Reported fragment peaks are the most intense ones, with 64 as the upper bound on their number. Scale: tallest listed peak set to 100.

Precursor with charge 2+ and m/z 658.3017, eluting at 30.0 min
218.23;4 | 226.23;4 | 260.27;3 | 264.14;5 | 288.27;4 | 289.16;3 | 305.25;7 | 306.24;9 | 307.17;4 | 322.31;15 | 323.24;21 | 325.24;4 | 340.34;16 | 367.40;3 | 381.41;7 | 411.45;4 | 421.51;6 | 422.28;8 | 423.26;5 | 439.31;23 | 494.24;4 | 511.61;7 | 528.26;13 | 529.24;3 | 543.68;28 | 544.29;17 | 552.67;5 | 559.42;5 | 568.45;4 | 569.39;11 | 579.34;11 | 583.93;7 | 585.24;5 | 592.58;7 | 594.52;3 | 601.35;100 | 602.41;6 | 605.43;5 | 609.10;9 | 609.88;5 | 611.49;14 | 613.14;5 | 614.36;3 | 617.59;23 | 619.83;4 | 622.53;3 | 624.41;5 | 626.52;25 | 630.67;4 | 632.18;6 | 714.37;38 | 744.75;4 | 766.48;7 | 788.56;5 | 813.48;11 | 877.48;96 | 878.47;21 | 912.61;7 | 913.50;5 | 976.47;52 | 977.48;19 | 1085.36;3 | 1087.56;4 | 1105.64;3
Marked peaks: 218.23 is y2 +AK | 381.41 is y3 +Y | 528.26 is y4 +M(+15.99) | 714.37 is y6 +AD | 877.48 is y7 +Y | 976.47 is y8 +V | 601.35 is y10^2 +PQ | 340.34 is b3 +NPQ | 439.31 is b4 +V | 602.41 is b5 +Y | 788.56 is b7 +AD | 1087.56 is y9-NH3 | 323.24 is b3-NH3 | 422.28 is b4-NH3 | 322.31 is b3-H2O or y5^2 | 529.24 is y4 isotope | 878.47 is y7 isotope | 977.48 is y8 isotope
Possible peptides:
1) NPQVYADM(+15.99)YAK | firm
Mods: oxidation on M8 | Formula: C58H86N14O19S | Calculated monoisotopic mass: 1314.5914 Da | Error: -2.0 ppm | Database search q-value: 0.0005 | Protein match: Secretory 16, isoform I (Sec16, X2JEM2) | Measured neutral mass: 1314.589 Da

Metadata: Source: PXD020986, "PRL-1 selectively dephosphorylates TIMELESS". The sample analysed here came from Drosophila melanogaster. The sample: strain: S2; material: cells, immunoprecipitated gel band. The protease used was trypsin. Tandem mass spectra were obtained on LTQ Orbitrap Elite by means of CID fragmentation. Fragment masses are of low resolution, good to about 0.5 m/z.